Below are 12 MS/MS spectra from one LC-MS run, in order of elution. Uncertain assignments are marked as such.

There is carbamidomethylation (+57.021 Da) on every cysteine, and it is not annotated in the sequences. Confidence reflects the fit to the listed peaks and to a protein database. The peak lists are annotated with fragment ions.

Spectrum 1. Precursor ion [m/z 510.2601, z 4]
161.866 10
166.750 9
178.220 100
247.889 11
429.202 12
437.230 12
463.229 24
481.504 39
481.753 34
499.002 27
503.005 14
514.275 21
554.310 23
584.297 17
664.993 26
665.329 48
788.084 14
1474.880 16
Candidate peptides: no reliable match

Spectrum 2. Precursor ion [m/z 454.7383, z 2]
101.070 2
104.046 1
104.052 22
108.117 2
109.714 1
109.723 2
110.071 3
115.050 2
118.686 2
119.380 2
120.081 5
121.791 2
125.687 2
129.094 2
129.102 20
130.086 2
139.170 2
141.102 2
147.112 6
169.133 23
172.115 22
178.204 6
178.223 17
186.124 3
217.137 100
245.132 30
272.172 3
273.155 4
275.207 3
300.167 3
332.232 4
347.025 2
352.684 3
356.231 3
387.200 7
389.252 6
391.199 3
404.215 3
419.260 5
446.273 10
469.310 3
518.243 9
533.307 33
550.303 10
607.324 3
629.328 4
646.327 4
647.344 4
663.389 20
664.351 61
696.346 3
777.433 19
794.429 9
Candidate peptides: not identified

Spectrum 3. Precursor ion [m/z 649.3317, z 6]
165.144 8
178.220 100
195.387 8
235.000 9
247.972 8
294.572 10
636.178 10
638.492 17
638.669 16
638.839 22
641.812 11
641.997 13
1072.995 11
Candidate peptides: unidentified

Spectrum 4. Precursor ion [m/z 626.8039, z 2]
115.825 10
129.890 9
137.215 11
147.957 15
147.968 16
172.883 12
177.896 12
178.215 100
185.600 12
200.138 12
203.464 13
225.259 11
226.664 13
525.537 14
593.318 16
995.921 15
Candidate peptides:
  (+42.01)-M(+15.99)NNKFDALK(+114.04) (15%)
  (+42.01)-M(+15.99)NNK(+114.04)FDALK (15%)
  another sequence or form (70%)
The fragments leave the site open.

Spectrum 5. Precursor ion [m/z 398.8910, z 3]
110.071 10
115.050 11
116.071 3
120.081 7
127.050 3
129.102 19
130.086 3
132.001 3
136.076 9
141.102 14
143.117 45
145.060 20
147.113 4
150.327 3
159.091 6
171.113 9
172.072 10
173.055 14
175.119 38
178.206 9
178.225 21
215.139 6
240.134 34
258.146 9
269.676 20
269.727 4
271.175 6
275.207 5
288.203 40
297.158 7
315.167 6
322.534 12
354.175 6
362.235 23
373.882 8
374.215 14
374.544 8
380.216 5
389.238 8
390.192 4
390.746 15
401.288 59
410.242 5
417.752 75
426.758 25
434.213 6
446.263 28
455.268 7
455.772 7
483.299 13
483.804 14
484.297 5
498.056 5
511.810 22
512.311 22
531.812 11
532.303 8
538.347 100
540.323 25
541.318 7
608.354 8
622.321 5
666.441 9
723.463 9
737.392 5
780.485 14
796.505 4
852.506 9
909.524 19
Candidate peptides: no reliable match

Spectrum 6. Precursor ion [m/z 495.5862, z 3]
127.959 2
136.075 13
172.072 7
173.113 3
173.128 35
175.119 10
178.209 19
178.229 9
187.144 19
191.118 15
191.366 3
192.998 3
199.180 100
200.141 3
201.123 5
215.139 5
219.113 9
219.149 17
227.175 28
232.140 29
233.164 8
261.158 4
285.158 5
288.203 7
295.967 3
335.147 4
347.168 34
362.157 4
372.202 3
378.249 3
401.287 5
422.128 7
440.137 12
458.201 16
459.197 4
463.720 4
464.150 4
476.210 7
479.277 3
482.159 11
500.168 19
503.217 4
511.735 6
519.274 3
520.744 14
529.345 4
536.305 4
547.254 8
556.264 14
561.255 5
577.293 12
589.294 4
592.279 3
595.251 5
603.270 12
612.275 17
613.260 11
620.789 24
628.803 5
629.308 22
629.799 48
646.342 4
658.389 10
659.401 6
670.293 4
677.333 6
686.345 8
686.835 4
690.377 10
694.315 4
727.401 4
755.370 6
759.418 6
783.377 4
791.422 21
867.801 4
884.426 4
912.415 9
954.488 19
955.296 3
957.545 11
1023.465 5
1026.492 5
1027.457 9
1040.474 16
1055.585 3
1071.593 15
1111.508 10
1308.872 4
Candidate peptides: not identified

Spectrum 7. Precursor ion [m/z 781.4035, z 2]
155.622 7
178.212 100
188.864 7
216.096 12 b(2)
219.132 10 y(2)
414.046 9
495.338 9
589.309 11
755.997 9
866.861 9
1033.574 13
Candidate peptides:
  QSLQK(+114.04)AVQQSMLS (35%)
  another sequence or form (65%)

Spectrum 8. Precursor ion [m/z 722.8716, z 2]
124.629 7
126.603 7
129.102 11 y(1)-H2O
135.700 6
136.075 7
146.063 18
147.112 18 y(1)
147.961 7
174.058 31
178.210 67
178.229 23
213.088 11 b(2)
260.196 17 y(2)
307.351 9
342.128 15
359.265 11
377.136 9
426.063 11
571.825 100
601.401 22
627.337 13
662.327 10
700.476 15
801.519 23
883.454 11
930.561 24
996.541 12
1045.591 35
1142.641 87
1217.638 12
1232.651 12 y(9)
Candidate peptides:
  (-17.03)-QTMEELK(+114.04)DLLK (50%)
  another sequence or form (50%)

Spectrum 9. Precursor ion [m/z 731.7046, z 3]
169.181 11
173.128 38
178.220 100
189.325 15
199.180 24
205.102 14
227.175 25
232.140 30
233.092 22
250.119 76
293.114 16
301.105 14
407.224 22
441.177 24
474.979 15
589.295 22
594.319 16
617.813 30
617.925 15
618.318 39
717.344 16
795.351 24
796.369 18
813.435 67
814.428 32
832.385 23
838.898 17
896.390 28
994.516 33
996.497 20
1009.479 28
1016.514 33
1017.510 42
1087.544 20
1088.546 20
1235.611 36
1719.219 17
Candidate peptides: unassigned

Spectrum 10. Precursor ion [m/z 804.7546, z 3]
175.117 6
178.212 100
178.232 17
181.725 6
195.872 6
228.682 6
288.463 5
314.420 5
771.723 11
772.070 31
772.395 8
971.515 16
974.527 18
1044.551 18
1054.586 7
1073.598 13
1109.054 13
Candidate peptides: no reliable match

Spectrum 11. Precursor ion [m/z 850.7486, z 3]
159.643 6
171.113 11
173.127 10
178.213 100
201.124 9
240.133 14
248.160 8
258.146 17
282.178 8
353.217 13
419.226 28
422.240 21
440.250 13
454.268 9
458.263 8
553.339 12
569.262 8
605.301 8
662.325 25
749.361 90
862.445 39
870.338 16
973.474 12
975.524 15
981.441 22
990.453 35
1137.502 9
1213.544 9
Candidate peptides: none found

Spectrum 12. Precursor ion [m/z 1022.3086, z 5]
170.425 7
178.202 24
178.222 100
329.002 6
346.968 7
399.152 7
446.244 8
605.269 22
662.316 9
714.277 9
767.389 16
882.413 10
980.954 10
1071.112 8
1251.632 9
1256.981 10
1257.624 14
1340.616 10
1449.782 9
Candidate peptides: none found

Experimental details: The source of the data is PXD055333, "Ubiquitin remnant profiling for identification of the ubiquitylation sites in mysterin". The analysed material came from Homo sapiens. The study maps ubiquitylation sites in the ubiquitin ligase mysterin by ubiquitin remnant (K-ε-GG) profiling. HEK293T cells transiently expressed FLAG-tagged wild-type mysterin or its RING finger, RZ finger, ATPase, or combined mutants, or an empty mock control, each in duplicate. Recorded for this sample: strain: HEK293T; material: cells; genotype: mysterin ATPase mutant (K2426A/K2775A) overexpression; extract: K-ε-GG ubiquitin remnant peptide enrichment. The peptides result from digestion with trypsin. Data were collected with HCD fragmentation on Orbitrap Fusion Lumos.